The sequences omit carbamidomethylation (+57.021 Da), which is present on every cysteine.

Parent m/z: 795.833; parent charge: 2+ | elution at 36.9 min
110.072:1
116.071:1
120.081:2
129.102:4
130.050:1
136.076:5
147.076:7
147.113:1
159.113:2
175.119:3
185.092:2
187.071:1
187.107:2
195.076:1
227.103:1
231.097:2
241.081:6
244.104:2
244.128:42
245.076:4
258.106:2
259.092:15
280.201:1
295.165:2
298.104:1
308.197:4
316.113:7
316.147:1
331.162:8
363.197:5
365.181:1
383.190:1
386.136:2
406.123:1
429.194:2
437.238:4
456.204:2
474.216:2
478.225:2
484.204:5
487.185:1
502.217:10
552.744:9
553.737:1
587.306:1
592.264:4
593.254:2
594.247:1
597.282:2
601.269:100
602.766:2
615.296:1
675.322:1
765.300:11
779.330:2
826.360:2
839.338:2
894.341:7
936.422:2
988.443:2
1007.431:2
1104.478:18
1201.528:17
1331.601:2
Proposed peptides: {"EEMPPLEGDDDTSR": "99%"}
Theoretical neutral mass: 1589.6515 Da | Intensity explained: 60% | Backbone bonds with an ion: 10 of 13 | Observed mass: 1589.651 Da
Explained peaks: y11++ = 601.269; y10+ = 1104.478; y11+ = 1201.528; b2+ = 259.092; y7+ = 765.300; y10++ = 552.744; y8+ = 894.341; b2-H2O+ = 241.081; y3+ = 363.197; y11-H2O++ = 592.264; int PPLE = 437.238; int PPL = 308.197; y1+ = 175.119; a2+ = 231.097; y4+ = 478.225; y5+ = 593.254; b7+ = 826.360; y9+ = 1007.431; int EG = 187.071; b4+ = 487.185

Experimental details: The sample originates from Homo sapiens. Recorded for this sample: strain: K562; treatment: none (nuclear proteome); extract: nuclear extract, FASP digest; method: label-free, SAX fractionation; fraction: SAX pH 3. These are HCD spectra.